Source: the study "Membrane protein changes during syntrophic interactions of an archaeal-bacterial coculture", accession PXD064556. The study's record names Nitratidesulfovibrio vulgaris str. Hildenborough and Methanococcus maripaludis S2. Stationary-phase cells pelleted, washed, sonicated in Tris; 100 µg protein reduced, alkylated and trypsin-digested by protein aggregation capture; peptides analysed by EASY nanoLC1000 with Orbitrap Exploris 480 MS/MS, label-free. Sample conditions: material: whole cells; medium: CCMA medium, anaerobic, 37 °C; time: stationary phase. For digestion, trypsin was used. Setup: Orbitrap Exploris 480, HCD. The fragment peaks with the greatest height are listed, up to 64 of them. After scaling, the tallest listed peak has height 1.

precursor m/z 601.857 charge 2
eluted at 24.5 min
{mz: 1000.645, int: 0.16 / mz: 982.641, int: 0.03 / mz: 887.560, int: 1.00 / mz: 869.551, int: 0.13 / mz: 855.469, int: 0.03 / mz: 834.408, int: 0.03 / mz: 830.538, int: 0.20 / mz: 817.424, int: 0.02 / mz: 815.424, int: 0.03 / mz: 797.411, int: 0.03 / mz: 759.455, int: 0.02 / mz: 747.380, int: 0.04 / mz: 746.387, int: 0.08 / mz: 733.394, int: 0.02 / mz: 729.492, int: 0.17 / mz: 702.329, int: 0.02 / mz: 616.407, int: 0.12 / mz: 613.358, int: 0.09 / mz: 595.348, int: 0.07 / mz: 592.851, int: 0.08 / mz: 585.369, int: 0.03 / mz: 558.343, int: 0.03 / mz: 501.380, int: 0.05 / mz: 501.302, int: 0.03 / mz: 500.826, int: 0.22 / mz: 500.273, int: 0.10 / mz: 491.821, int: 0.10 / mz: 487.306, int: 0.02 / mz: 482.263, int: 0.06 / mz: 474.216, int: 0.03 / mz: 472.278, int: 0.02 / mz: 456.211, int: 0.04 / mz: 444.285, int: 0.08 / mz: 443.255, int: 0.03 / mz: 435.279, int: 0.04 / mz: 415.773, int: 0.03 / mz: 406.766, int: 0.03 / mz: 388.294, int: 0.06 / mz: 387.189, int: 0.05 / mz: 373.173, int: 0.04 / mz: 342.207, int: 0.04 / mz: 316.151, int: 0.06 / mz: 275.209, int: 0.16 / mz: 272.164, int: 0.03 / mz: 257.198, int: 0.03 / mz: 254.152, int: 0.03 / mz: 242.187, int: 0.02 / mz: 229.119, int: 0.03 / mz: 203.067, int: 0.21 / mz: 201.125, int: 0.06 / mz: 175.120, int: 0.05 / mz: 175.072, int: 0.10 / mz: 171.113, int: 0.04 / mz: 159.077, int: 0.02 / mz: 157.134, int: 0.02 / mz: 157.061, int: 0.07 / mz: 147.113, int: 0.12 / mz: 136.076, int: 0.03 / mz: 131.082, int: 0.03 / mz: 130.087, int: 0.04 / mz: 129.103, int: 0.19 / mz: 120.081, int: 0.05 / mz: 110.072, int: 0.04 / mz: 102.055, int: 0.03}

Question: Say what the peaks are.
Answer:
129.103 y1-H2O
130.087 y1-NH3
131.082 internal-GT-CO
147.113 y1
159.077 internal-GT
171.113 internal-IG
175.072 a2
201.125 internal-DI-CO
203.067 b2
229.119 internal-DI
242.187 internal-IK
254.152 internal-IGT-H2O
257.198 y2-H2O
272.164 internal-IGT
275.209 y2
316.151 b3
373.173 b4
387.189 internal-DIGT
388.294 y3
406.766 y7-H2O 2+
415.773 y7 2+
435.279 y8-H2O 2+
443.255 internal-TLDL
444.285 y8 2+
456.211 b5-H2O
491.821 y9-H2O 2+
500.826 y9 2+
501.380 y4
558.343 y10 2+
592.851 prec-H2O 2+
616.407 y5
702.329 b7
729.492 y6
797.411 b8-H2O
815.424 b8
830.538 y7
869.551 y8-H2O
887.560 y8
982.641 y9-H2O
1000.645 y9

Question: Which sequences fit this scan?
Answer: SDIGTLDLIKK
Certainty: 0.99

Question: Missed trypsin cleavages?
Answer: 1 skipped, after K10.

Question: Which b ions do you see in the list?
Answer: b2, b3, b4, b7 and b8.

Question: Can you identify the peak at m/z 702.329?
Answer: The signal at m/z 702.329 corresponds to b7, namely the first 7 residues (SDIGTLD), charge 1+.

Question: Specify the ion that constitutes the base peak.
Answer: Identity of m/z 887.560: y8 - the last 8 residues (GTLDLIKK), charge 1+.